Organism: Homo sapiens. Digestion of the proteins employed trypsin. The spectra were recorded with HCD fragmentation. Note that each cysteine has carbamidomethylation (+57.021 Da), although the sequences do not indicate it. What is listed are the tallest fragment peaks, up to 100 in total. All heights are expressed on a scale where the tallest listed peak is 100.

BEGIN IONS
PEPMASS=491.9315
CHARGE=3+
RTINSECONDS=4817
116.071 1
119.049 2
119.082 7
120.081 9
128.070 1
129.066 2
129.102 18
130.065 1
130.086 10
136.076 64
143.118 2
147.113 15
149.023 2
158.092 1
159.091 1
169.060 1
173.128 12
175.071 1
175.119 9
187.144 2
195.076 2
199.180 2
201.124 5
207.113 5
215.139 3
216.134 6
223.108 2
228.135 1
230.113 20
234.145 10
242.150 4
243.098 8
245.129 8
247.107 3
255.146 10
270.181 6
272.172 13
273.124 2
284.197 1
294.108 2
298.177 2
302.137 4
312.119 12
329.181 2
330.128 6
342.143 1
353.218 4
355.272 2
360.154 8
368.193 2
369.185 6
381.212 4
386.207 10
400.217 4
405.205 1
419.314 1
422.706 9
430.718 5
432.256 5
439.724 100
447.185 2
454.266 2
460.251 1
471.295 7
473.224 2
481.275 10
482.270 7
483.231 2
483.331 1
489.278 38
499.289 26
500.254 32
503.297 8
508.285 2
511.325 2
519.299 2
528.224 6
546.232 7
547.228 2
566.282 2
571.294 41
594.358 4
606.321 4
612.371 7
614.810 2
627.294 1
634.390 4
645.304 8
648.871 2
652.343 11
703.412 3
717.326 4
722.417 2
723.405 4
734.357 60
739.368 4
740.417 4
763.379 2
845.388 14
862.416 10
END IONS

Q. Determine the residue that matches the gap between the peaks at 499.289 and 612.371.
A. The peaks are 113.082 apart, matching leucine or isoleucine (L/I) with residue mass 113.084.

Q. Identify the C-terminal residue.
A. Arginine (R)

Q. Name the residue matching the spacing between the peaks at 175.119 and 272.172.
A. The gap equals 97.053 and corresponds to proline (P), which has a residue mass of 97.053.

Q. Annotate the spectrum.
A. y1 +R at 175.119, y2 +P at 272.172, y4 +NN at 500.254, y5 +A at 571.294, y6 +Y at 734.357, y7 +Q at 862.416, b2 +TQ at 230.113, b3 +V at 329.181, b4 +G at 386.207, b5 +L at 499.289, b6 +I at 612.371, y1-NH3 at 158.092, y2-NH3 at 255.146, y3-NH3 at 369.185, y4-NH3 at 483.231, y6-NH3 at 717.326, y7-NH3 at 845.388, b4-H2O at 368.193, b5-H2O at 481.275, b6-H2O at 594.358, b7-H2O at 722.417, b7-NH3 at 723.405, a5 at 471.295, internal QV at 228.135, internal IQ at 242.150, internal VGL at 270.181, internal GLI at 284.197, imm(Y) at 136.076

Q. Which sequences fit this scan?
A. TQVGLIQYANNPR, 99%

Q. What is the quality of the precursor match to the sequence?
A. Compared with the calculated m/z (491.9318), the error amounts to -0.6 ppm.

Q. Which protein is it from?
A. Integrin alpha-2 (ITGA2, P17301), residues 209 to 221.

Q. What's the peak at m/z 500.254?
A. m/z 500.254 is y4: the last 4 residues (NNPR), charge 1+.